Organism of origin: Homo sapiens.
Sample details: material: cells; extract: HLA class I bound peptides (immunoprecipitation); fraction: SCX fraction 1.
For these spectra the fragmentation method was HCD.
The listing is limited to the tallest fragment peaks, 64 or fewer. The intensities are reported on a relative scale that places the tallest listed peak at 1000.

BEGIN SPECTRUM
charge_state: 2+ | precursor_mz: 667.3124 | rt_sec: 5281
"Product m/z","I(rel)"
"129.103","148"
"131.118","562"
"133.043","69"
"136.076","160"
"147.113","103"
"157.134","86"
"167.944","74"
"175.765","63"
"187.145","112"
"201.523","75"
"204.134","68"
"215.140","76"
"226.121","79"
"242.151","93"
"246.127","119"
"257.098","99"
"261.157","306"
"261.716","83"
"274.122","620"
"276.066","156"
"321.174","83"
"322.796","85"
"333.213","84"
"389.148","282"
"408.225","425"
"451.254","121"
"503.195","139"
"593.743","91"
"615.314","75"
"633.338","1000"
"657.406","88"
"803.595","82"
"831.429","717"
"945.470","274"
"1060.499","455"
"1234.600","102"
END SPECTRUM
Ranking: {"LC(+57.02)N(+0.98)NPTPQFGGK": "98%"}
Modified residues: carbamidomethylation on C2 and deamidation on N3; Elemental formula: C57H88N16O19S; Calculated monoisotopic mass: 1332.6132 Da; Explained intensity: 68%; Bond coverage: 8 of 11; From protein: Thrombospondin-1 (THBS1, P07996); Position in protein: 518-529; Measured neutral mass: 1332.610 Da
Explained peaks: 129.103 = y1-H2O, 133.043 = imm. C(cam), 147.113 = y1, 204.134 = y2, 226.121 = PQ internal, 246.127 = a2, 261.157 = y3, 274.122 = b2, 276.066 = C(+57.02)N(+0.98) internal, 389.148 = b3, 408.225 = y4, 503.195 = b4, 633.338 = y6, 831.429 = y8, 945.470 = y9, 1060.499 = y10